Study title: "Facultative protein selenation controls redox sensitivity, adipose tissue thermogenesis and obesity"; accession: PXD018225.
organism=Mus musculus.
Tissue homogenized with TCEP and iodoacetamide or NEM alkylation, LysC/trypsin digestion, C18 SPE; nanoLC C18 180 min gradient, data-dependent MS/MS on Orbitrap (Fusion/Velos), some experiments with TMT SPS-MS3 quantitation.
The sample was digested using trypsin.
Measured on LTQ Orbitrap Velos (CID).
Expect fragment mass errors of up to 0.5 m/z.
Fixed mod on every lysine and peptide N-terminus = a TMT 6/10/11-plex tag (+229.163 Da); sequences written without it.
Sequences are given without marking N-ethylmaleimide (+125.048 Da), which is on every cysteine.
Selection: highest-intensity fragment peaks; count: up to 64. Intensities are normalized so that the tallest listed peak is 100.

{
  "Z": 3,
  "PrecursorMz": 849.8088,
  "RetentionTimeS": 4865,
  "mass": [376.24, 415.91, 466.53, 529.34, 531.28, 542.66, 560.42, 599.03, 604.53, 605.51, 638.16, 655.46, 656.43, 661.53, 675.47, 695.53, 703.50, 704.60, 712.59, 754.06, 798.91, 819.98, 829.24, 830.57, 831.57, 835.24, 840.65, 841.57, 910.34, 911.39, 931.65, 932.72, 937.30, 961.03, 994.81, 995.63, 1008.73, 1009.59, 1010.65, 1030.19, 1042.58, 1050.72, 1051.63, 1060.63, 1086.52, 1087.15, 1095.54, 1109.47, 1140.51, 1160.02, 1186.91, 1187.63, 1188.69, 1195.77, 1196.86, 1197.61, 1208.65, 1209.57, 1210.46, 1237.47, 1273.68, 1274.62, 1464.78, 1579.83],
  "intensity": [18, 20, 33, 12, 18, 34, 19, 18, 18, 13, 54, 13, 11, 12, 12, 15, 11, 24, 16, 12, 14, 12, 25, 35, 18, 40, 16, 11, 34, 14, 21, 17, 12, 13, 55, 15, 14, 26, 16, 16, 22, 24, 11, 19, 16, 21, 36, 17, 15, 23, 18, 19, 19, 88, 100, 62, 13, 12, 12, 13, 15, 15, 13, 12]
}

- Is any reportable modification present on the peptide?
  No, none.

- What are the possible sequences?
  TAEYSEMVSLFETPKK (secure)

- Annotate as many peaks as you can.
  y1 376.24, y3^2 415.91, y4^2 466.53, b3 531.28, y6^2 604.53, y8-H2O^2 695.53, y8^2 704.60, y9^2 754.06, y10^2 819.98, y3 830.57, y3+i 831.57, b6 910.34, b6+i 911.39, y4 931.65, y5-H2O 1042.58, y5 1060.63, b15^2 1086.52, y15^2 1109.47, b8 1140.51

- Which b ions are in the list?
  b3, b6, b8 and b15.